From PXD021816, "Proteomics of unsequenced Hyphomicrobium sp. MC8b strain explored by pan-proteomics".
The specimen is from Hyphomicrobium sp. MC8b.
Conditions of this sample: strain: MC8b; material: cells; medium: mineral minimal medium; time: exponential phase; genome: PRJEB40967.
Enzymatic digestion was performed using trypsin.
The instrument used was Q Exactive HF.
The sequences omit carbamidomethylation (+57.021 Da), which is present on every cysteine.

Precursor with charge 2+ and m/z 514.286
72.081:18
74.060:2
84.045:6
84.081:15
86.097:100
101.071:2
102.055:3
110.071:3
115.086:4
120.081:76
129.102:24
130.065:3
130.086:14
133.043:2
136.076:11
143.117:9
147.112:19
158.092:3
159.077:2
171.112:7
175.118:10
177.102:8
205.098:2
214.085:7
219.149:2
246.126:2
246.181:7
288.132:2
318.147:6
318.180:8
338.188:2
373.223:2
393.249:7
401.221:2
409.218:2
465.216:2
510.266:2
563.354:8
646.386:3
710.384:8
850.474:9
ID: LGFM(+15.99)GLFVK
Match probability: 99%
Not ruled out: none
Formula: C50H78N10O11S; Calculated mass: 1026.5572 Da; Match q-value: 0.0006; Order not fixed by the main ion series: L1-G2, G5-L6
Ion assignments:
imm(L/I): 86.097
imm(F): 120.081
y1-H2O: 129.102
y1: 147.112
imm(V): 72.081
imm(K-NH3): 84.081
y1-NH3: 130.086
a2: 143.117
y8-CH4SO: 850.474
y5: 563.354
y6: 710.384
b3: 318.180
int. GF-CO: 177.102
b2: 171.112
y3: 393.249
y2: 246.181
int. M(+15.99)GL: 318.147
y6-CH4SO: 646.386
int. GF: 205.098
b4: 465.216